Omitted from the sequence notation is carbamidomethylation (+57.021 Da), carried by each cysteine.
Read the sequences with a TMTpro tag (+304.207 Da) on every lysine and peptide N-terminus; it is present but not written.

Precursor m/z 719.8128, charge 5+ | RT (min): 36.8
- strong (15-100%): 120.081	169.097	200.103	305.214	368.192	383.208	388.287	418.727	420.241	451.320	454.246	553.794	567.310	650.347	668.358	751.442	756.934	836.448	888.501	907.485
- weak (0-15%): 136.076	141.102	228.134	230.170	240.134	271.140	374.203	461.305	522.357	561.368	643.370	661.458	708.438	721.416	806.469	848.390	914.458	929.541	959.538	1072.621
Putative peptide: DFTPAAQAAFQKVVAGVAAALAHKYH (99%)
Share of listed intensity explained: 69% | Cleavages seen: 13 of 25 | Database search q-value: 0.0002
Peak annotations:
751.44 y3 +KYH
888.50 y4 +H
959.54 y5 +A
1072.62 y6 +L
643.37 y9^2+ +AAA
721.42 y11^2+ +GV
756.93 y12^2+ +A
806.47 y13^2+ +V
420.24 b1 +D
567.31 b2 +F
668.36 b3 +T
836.45 b5 +PA
907.49 b6 +A
650.35 b3-18
141.10 PA-28 internal
169.10 PA internal
200.10 AQ internal
228.13 VAG internal
240.13 PAA internal
271.14 AAQ internal
368.19 PAAQ internal
561.37 QK internal
708.44 FQK internal
120.08 imm(F)
136.08 imm(Y)
305.21 cleaved tag

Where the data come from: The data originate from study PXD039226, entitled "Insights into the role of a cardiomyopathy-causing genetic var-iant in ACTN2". Source species: Mus musculus. Experimental condition: strain: C57BL/6J; material: embryonic heart ventricle; time: embryonic day 15.5; multiplexed genotypes: wild type and homozygous Actn2 p.Met228Thr (6 each). Cleaved with trypsin. Spectra from Q Exactive HF.